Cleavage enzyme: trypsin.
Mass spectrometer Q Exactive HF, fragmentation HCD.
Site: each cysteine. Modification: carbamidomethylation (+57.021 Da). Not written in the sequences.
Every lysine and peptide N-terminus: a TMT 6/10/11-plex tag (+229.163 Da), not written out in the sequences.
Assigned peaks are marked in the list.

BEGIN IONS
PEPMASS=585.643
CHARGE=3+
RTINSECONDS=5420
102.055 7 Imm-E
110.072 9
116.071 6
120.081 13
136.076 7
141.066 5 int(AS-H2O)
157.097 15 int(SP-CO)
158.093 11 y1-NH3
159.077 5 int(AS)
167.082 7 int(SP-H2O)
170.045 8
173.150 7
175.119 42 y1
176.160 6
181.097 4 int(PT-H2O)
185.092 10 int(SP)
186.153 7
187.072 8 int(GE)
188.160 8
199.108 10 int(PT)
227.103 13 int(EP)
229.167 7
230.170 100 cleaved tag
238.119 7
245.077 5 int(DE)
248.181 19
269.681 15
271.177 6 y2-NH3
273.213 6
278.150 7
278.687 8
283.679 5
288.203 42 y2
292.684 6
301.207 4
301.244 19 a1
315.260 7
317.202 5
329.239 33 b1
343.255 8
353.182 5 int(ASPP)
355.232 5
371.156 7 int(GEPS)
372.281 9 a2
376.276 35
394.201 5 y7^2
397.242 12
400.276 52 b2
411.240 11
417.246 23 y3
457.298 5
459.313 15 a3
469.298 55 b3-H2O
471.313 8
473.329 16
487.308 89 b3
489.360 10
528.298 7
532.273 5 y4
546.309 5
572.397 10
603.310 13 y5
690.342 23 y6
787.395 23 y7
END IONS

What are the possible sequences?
{"VASPPTGEPSADELR": "confident"}

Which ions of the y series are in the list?
y1, y2, y3, y4, y5, y6 and y7.

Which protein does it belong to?
Uncharacterized protein (EMIHUDRAFT_437396, R1DD79), residues 168 to 182; the same sequence is also encoded elsewhere (other genes: 1).